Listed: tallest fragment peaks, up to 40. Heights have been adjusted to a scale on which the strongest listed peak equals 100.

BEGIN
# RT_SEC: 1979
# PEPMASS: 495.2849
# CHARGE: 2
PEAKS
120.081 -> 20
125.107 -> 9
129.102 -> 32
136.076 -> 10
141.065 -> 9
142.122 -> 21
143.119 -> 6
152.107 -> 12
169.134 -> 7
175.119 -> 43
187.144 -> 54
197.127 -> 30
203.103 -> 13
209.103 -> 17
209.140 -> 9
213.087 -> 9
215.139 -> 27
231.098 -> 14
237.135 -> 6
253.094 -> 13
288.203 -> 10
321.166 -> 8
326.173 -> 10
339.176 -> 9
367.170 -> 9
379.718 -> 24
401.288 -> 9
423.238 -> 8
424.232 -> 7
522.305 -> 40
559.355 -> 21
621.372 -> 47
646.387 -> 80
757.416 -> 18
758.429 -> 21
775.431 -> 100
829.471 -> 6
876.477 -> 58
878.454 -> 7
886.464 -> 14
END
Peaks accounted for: 175.119: y1+ +R, 288.203: y2+ +I, 401.288: y3+ +I, 559.355: y5+ +SA, 646.387: y6+ +S, 775.431: y7+ +E, 876.477: y8+ +T, 215.139: b2+ +LT, 757.416: y7-H2O+, 197.127: b2-H2O+, 326.173: b3-H2O+, 187.144: a2+, 203.103: int. TE-CO, 213.087: int. TE-H2O, 231.098: int. TE
Candidates, best first: {"LTESSAIIR": "99%"}
Calculated monoisotopic mass: 988.5553 Da; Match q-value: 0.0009; Observed mass: 988.555 Da; Residues the ladder does not order: S5-A6

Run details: Digested with trypsin. The experiment used Q Exactive HF as its mass spectrometer.